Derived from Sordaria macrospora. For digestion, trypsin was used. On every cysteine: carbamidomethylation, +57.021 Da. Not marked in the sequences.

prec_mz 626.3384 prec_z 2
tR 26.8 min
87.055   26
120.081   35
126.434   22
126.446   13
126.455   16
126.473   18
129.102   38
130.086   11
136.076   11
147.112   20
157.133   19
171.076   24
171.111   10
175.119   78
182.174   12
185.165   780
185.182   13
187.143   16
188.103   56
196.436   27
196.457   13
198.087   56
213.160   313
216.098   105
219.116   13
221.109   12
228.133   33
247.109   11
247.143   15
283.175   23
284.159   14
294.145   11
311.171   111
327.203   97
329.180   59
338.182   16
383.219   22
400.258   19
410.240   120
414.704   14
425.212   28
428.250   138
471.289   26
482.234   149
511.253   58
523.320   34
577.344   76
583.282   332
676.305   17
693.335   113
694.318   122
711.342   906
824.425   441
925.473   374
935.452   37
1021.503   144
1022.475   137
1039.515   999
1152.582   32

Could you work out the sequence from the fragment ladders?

The precursor m/z of 626.3384 at charge 2+ translates to a neutral mass of 1250.662 Da.

Reading the y ions from the C-terminus, with water plus a proton (19.018) as the start:
y1 175.119: +156.101 = R
y2 338.182: +163.063 = Y
y3 425.212: +87.030 = S
y4 482.234: +57.022 = G
y5 583.282: +101.048 = T
y6 711.342: +128.060 = Q
y7 824.425: +113.083 = L/I
y8 925.473: +101.048 = T
y9 1039.515: +114.042 = N
From: last y ion; to: whole peptide (MH+); difference: 212.15 = possibly L/I + V (order not shown)

b-ion series, N-terminus onward, starting at 1.007 (a proton):
b2 213.160: +212.153 = possibly L/I + V (order not shown)
b3 327.203: +114.043 = N
b4 428.250: +101.047 = T

Putting the steps together: [gap 212.153]NTLQTGSYR. This is not a full sequence. Read L as L or I.

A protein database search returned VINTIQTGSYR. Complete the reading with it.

212.153 = VI (calculated 212.152)
Calculated mass 1250.662 Da; observed 1250.662 Da.

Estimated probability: 99%
Ions assigned: 1039.515 -> y9, 711.342 -> y6, 185.165 -> a2, 824.425 -> y7, 925.473 -> y8, 583.282 -> y5, 213.160 -> b2, 482.234 -> y4, 1021.503 -> y9-H2O, 428.250 -> b4, 694.318 -> y6-NH3, 410.240 -> b4-H2O, 693.335 -> y6-H2O, 311.171 -> int(INT-H2O), 216.098 -> int(NT), 327.203 -> b3, 175.119 -> y1, 329.180 -> int(INT), 511.253 -> y9-H2O++, 198.087 -> int(NT-H2O), 188.103 -> int(NT-CO), 523.320 -> b5-H2O, 228.133 -> int(IN), 425.212 -> y3, 87.055 -> imm. N, 400.258 -> a4, 338.182 -> y2, 136.076 -> imm. Y